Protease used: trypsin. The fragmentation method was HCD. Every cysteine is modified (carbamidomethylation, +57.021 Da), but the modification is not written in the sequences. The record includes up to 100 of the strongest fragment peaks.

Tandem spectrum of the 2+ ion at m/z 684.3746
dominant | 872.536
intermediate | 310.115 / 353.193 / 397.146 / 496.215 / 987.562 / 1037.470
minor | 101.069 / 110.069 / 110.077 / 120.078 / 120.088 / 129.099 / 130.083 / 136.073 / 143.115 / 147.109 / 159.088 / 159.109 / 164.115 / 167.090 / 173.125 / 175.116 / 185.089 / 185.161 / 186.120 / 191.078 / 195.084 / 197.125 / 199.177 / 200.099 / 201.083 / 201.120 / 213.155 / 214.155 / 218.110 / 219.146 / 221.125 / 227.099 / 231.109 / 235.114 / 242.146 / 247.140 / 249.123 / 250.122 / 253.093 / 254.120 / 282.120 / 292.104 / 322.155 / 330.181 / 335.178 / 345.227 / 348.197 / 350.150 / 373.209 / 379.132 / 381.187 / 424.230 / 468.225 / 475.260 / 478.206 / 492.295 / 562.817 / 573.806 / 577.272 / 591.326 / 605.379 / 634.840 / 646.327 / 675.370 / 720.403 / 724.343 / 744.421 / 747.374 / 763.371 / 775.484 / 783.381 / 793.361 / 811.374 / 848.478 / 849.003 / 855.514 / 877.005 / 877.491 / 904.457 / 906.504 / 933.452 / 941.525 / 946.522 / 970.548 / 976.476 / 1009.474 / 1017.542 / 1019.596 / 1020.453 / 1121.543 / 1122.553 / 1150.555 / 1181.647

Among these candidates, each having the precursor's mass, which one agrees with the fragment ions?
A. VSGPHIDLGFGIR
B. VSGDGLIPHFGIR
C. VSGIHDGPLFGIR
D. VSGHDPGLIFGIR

VSGHDPGLIFGIR, labeled D. Compare the matched b and y ions: 7 for A, 7 for B, 9 for C and 14 for D.

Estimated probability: 99%
Peak annotations:
110.069 → immonium H
120.078 → immonium F
175.116 → y1
253.093 → int. HD
282.120 → int. SGH
310.115 → int. GHD
345.227 → y3
353.193 → a4
381.187 → b4
397.146 → int. SGHD
475.260 → y4-NH3
478.206 → b5-H2O
492.295 → y4
496.215 → b5
562.817 → y10^2+
591.326 → y11^2+
605.379 → y5
634.840 → y12^2+
675.370 → precursor-H2O^2+
763.371 → b8
775.484 → y7
855.514 → y8-NH3
872.536 → y8
970.548 → y9-NH3
987.562 → y9
1181.647 → y11